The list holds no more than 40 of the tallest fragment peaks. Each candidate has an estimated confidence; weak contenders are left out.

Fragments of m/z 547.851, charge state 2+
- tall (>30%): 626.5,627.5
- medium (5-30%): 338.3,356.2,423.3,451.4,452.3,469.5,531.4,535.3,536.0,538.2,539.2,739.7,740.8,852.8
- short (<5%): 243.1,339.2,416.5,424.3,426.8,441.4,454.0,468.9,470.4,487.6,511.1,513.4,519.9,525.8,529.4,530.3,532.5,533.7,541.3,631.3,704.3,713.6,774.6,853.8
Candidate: ELLLPLIQR
Est. probability: 99%
Also possible: none close
Molecular formula: C51H91N13O13
Matched intensity: 78%
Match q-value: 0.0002
Observed mass: 1093.687 Da
Residues the ladder does not order: E1-L2, I7-R9
Matched peaks: 243.1 (b2); 338.3 (b3-H2O); 356.2 (b3); 416.5 (y3); 426.8 (y7++); 441.4 (a4); 451.4 (b4-H2O); 452.3 (b4-H2O iso1); 469.5 (b4); 470.4 (b4 iso1); 529.4 (y4); 539.2 (parent-H2O++); 626.5 (y5); 627.5 (y5 iso1); 739.7 (y6); 740.8 (y6 iso1); 774.6 (b7-H2O); 852.8 (y7); 853.8 (y7 iso1)

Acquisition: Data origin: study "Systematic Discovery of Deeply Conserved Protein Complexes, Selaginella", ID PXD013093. This one is from Selaginella moellendorffii. Conditions of this sample: run type: fraction series; material: green tissue; extract: native protein extract, size exclusion chromatography; fraction: SEC fraction 06. Digestion: trypsin. What were the spectra measured on? Orbitrap Fusion Lumos. Fragment masses are of low resolution, good to about 0.5 m/z.